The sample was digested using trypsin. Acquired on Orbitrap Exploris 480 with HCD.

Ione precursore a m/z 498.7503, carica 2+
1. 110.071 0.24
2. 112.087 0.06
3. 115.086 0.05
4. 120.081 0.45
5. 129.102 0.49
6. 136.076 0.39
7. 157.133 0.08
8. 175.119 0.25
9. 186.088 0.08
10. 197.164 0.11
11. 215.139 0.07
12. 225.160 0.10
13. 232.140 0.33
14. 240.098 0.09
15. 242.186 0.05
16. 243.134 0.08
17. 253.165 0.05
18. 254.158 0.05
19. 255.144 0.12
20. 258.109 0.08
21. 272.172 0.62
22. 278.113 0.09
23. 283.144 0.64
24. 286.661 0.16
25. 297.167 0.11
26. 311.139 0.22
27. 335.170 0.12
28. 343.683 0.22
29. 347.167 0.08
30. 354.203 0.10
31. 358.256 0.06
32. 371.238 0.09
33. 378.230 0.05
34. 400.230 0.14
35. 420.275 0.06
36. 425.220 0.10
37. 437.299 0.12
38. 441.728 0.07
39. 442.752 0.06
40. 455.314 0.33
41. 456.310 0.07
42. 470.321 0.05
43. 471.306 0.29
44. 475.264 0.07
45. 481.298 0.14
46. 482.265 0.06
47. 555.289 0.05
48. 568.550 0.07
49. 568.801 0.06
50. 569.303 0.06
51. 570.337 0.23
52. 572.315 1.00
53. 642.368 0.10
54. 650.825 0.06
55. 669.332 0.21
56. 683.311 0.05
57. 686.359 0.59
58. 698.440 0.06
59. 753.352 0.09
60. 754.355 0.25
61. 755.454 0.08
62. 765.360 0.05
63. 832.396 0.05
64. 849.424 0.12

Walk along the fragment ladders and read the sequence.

The precursor ion at m/z 498.7503 carries charge 2+, so its neutral mass is 995.486 Da.

y ions in order from the C-terminus, measured from water plus a proton (19.018):
y1 175.119: +156.101 = R
y2 232.140: +57.021 = G
y3 347.167: +115.027 = D
y4 475.264: +128.097 = K
y5 572.315: +97.051 = P
y6 686.359: +114.044 = N
y7 849.424: +163.065 = Y
What is left from the last y ion to MH+: 147.07 = F

With a proton (1.007) as the starting point, the b ladder from the N-terminus reads:
b2 311.139: +310.132 = a gap, perhaps F + Y
b(n) 765.360: +454.221 = an unassigned stretch
Step from the last b ion to MH+ less water: 213.12 = a gap, perhaps G + R, or N + V

With a calculated mass of 995.482 Da, FYNPKDGR is the matched peptide.

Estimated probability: 0.99
Fragment matches: y5 (572.315), a2 (283.144), y6 (686.359), imm. F (120.081), imm. Y (136.076), y2 (232.140), y1 (175.119), y6++ (343.683), b2 (311.139), y6-NH3 (669.332), y5++ (286.661), y7 (849.424), y6-NH3++ (335.170), YN internal (278.113), y3 (347.167), y4 (475.264), imm. R-NH3 (112.087), y5-NH3 (555.289), y7-NH3 (832.396), b6 (765.360)